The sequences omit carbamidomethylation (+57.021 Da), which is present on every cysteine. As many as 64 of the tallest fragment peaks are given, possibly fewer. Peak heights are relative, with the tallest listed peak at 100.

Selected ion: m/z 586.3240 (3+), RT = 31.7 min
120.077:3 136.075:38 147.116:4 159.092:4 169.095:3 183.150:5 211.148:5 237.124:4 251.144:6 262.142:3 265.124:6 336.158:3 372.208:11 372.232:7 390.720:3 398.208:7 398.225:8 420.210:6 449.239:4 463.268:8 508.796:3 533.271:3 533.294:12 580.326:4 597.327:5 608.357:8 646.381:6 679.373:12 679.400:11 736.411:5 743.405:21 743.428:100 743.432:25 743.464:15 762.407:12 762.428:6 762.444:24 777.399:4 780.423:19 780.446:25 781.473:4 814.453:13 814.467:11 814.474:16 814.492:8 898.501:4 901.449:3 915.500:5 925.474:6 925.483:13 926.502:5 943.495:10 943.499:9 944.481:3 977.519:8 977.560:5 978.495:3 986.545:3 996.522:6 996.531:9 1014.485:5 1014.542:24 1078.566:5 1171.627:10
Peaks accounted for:
y7: 743.428
immonium Y: 136.075
b7: 780.446
b9: 1014.542
b8-H2O: 925.483
y5: 533.294
b6: 679.400
y8: 814.467
b8: 943.499
b9-H2O: 996.531
b3: 398.225
b5: 608.357
y9: 977.519
y4: 420.210
y6: 646.381
b7-H2O: 762.428
y10: 1078.566
internal PIISAD: 597.327
internal LATY: 449.239
precursor-H2O 3+: 580.326
b7 2+: 390.720
y2: 262.142
a9: 986.545
internal ATY: 336.158
Call: IHFPLATYAPIISADK, very strong
Modified residues: none | Calculated mass: 1755.9560 Da | Precursor mass error: -3.3 ppm | Share of listed intensity explained: 50% | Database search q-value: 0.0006

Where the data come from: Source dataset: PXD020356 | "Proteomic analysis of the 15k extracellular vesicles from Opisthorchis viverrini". Sample: Opisthorchis viverrini. Sample details: material: extracellular vesicles pelleting at 15,000 g (microvesicles); extract: EV cargo (luminal) proteins. The proteins had been digested by trypsin. The spectra were recorded on TripleTOF 6600.